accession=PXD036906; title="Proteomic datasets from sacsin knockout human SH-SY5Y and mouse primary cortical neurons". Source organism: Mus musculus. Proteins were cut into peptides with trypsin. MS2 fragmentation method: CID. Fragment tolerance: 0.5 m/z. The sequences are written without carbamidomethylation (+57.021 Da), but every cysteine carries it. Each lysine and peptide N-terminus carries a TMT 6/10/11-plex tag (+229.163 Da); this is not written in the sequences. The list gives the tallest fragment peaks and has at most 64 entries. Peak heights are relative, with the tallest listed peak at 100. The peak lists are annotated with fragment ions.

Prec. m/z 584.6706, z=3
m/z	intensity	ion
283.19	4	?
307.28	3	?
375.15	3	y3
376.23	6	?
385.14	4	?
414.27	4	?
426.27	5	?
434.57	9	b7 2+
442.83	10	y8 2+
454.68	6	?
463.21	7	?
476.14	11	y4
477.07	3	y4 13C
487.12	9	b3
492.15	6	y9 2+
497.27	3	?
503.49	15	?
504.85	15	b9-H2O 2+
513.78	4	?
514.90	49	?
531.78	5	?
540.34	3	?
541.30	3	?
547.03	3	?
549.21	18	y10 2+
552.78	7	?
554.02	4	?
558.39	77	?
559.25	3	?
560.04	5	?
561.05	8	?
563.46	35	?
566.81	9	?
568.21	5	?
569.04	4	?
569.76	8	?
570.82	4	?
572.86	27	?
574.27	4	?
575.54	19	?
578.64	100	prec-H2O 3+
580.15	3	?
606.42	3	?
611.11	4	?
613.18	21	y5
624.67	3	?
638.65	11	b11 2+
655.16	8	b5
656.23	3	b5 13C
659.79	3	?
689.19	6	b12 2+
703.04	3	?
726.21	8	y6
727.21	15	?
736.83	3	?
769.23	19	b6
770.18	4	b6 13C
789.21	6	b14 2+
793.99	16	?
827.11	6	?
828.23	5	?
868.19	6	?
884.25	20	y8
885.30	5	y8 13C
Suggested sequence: VASPANVGTLHTLSR, 99%
Theoretical neutral mass: 1750.9893 Da; Precursor mass error: +0.4 ppm; Intensity explained: 42%; Bonds covered: 9 of 14; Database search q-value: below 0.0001; Source protein: Guanine nucleotide exchange protein SMCR8 (Smcr8, Q3UMB5); Species: Mus musculus; Order not shown by the fragments: V1-S3, P4-A5, G8-T9, L13-S14